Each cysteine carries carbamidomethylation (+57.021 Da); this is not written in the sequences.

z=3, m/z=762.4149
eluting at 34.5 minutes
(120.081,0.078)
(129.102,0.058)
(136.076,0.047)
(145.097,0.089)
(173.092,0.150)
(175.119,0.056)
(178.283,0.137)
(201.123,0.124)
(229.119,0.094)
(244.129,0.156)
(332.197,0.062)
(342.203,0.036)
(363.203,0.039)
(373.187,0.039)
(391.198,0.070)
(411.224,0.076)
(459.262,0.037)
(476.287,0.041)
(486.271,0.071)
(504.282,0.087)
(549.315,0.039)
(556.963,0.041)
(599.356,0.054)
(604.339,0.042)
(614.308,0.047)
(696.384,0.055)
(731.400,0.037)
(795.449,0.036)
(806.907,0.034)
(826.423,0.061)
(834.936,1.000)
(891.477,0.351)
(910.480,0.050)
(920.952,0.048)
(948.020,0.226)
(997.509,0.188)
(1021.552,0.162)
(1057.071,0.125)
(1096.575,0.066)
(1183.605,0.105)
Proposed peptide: TAAFLLPILAHMMRDGITASR (0.90)
Mods: none
Formula: C101H169N29O27S2
Calculated monoisotopic mass: 2284.2184 Da
Mass error: +1.9 ppm
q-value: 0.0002
Source protein: ATP-dependent RNA helicase DDX4 (Ddx4, Q61496)
Protein's organism: Mus musculus
Neutral mass: 2284.223 Da
Order taken from the database: T1-A2, P7-D15, G16-S20
Peaks accounted for: 175.119 = y1 | 604.339 = y6 | 834.936 = y15^2 | 891.477 = y16^2 | 948.020 = y17^2 | 1021.552 = y18^2 | 1057.071 = y19^2 | 173.092 = b2 | 244.129 = b3 | 391.198 = b4 | 504.282 = b5 | 826.423 = y15-NH3^2 | 373.187 = b4-H2O | 486.271 = b5-H2O | 599.356 = b6-H2O | 145.097 = a2 | 363.203 = a4 | 476.287 = a5 | 332.197 = internal AFL | 120.081 = imm F

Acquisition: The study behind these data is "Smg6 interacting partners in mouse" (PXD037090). The sample comes from Mus musculus. Sample details: material: chromatoid body from testis; genotype: control (Smg6 floxed, Ngn3-Cre negative); extract: DDX4 immunoprecipitation (chromatoid body isolation). Protease: trypsin. Fragmentation: HCD; instrument: LTQ Orbitrap Elite.